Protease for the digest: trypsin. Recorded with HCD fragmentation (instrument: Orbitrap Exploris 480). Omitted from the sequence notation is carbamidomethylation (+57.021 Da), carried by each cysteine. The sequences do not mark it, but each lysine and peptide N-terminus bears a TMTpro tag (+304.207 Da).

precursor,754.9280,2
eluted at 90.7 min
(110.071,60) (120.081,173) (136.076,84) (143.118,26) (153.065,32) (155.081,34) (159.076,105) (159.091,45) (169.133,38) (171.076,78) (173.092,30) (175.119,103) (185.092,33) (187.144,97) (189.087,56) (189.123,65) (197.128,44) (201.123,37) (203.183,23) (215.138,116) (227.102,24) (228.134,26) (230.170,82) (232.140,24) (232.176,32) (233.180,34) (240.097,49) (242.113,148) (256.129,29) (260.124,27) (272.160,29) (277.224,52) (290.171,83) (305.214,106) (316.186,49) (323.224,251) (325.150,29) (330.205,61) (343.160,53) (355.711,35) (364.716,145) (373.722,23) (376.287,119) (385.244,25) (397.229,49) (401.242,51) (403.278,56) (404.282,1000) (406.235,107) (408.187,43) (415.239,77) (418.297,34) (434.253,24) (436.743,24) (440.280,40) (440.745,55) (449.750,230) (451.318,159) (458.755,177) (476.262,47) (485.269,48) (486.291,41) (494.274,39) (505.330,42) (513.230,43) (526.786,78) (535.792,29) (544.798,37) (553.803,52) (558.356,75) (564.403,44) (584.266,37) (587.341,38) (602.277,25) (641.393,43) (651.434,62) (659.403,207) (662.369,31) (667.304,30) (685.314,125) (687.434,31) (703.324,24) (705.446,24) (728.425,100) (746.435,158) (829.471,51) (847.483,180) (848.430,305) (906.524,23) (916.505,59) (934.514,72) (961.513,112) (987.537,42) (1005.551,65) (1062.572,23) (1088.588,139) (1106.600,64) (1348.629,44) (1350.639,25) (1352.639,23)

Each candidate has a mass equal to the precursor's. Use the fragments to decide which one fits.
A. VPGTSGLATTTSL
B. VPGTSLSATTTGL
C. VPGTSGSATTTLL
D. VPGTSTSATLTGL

D. Matching the b and y ions to the spectrum gives 4 for A, 6 for B, 6 for C and 11 for D.

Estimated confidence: 99%
What each peak is: 189.123 (y2) | 242.113 (int TSA-H2O) | 256.129 (int PGT) | 260.124 (int TSA) | 272.160 (y3-H2O) | 290.171 (y3) | 305.214 (tag ion) | 316.186 (int TLT) | 343.160 (int PGTS) | 376.287 (a1) | 385.244 (y4-H2O) | 404.282 (b1) | 486.291 (y5-H2O) | 558.356 (b3) | 641.393 (b4-H2O) | 659.403 (b4) | 662.369 (y7) | 728.425 (b5-H2O) | 746.435 (b5) | 829.471 (b6-H2O) | 847.483 (b6) | 906.524 (a7) | 916.505 (b7-H2O) | 934.514 (b7) | 987.537 (b8-H2O) | 1005.551 (b8) | 1088.588 (b9-H2O) | 1106.600 (b9)